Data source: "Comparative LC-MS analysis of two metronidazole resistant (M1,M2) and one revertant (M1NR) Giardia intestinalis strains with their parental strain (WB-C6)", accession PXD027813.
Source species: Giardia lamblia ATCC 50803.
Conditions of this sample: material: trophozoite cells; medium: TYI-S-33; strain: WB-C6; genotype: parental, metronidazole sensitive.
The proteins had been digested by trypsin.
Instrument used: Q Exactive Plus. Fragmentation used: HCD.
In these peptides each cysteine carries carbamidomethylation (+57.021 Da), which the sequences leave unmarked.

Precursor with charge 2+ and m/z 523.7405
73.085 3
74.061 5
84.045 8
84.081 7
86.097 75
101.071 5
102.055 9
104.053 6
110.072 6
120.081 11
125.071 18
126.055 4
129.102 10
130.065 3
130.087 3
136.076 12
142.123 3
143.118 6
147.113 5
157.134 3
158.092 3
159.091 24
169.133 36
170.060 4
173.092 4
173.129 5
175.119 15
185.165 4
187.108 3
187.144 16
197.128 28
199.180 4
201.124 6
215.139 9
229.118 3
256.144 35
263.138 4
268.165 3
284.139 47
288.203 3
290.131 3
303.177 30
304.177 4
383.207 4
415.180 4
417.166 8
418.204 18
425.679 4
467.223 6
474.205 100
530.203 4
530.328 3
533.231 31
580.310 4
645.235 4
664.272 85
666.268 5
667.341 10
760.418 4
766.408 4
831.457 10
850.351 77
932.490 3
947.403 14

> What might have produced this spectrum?
#1 VPWMDDAGR	99%

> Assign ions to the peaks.
175.119 (y1 +R) | 303.177 (y3 +AG) | 418.204 (y4 +D) | 533.231 (y5 +D) | 664.272 (y6 +M) | 850.351 (y7 +W) | 425.679 (y7++) | 947.403 (y8 +P) | 474.205 (y8++) | 197.128 (b2 +VP) | 383.207 (b3 +W) | 158.092 (y1-NH3) | 417.166 (y7-NH3++) | 169.133 (a2) | 256.144 (internal PW-CO) | 284.139 (internal PW) | 415.180 (internal PWM) | 530.203 (internal PWMD) | 645.235 (internal PWMDD) | 104.053 (immonium M) | 159.091 (immonium W)

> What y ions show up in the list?
y1, y3, y4, y5, y6, y7 and y8.

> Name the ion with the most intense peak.
The peak at m/z 474.205 is assigned to y8++, which represents the last 8 residues (PWMDDAGR), charge 2+.

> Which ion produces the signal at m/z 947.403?
m/z 947.403: y8, the last 8 residues (PWMDDAGR), charge 1+.

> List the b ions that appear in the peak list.
b2 and b3.